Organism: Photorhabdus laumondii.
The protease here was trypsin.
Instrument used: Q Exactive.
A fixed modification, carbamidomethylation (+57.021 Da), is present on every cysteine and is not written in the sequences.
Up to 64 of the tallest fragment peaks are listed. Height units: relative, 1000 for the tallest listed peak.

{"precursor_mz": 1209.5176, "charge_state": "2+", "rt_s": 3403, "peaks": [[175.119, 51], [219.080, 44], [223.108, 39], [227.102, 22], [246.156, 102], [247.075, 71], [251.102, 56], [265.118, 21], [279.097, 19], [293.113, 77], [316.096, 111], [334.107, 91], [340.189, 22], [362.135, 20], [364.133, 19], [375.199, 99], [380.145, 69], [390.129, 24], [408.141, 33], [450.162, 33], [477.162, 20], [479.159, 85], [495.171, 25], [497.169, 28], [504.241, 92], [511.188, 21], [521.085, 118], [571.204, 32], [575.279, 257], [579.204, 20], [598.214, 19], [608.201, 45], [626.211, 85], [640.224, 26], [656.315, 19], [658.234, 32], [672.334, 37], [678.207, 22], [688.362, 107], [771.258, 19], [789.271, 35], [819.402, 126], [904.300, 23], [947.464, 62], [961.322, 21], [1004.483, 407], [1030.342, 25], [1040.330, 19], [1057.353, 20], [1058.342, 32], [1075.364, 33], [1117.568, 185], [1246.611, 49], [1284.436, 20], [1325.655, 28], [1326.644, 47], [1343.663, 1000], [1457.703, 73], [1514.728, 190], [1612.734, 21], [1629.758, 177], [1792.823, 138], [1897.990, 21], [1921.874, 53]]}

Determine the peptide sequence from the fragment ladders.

Since the precursor at m/z 1209.5176 has charge 2+, its neutral mass is 2417.021 Da.

y ions: C-terminus first, starting mass water plus a proton (19.018):
y1 175.119: +156.101 = R
y2 246.156: +71.037 = A
y3 375.199: +129.043 = E
y4 504.241: +129.042 = E
y5 575.279: +71.038 = A
y6 688.362: +113.083 = L/I
y7 819.402: +131.040 = M
y8 947.464: +128.062 = Q
y9 1004.483: +57.019 = G
y10 1117.568: +113.085 = L/I
y11 1246.611: +129.043 = E
y12 1343.663: +97.052 = P
y13 1457.703: +114.040 = N
y14 1514.728: +57.025 = G
y15 1629.758: +115.030 = D
y16 1792.823: +163.065 = Y
y17 1921.874: +129.051 = E
From: last y ion; to: whole peptide (MH+); difference: 496.15 = a stretch of undetermined residues

b ions: N-terminus first, starting mass one proton (1.007):
b2 247.075: +246.068 = possibly D + M
b3 334.107: +87.032 = S
b4 497.169: +163.062 = Y
b5 626.211: +129.042 = E
b6 789.271: +163.060 = Y
b7 904.300: +115.029 = D
b8 961.322: +57.022 = G
b9 1075.364: +114.042 = N

These steps get as far as <246.068>SYEYDGNPELGQMLAEEAR, leaving the gaps open. Read L as L or I.

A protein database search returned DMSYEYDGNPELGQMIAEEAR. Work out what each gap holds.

246.068 = DM (calculated 246.067)
The peptide's calculated mass is 2417.015 Da.

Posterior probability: 0.99
Interpreted peaks:
y1 +R 175.119
y2 +A 246.156
y3 +E 375.199
y4 +E 504.241
y5 +A 575.279
y6 +I 688.362
y7 +M 819.402
y8 +Q 947.464
y9 +G 1004.483
y10 +L 1117.568
y11 +E 1246.611
y12 +P 1343.663
y12(2+) 672.334
y13 +N 1457.703
y14 +G 1514.728
y15 +D 1629.758
y16 +Y 1792.823
y17 +E 1921.874
b2 +DM 247.075
b3 +S 334.107
b4 +Y 497.169
b5 +E 626.211
b6 +Y 789.271
b7 +D 904.300
b8 +G 961.322
b9 +N 1075.364
y12-H2O 1325.655
y12-NH3 1326.644
y15-NH3 1612.734
b3-H2O 316.096
b4-H2O 479.159
b5-H2O 608.201
b6-H2O 771.258
b9-H2O 1057.353
b9-NH3 1058.342
b11-NH3 1284.436
a2 219.080
a5 598.214
internal SY-CO 223.108
internal PE 227.102
internal SY 251.102
internal YE-CO 265.118
internal YD 279.097
internal YE 293.113
internal PEL 340.189
internal SYE-H2O 362.135
internal SYE 380.145
internal EYD-H2O 390.129
internal EYD 408.141
internal YDGN 450.162
internal MSYE 511.188
internal YEYD 571.204
internal PELGQM 656.315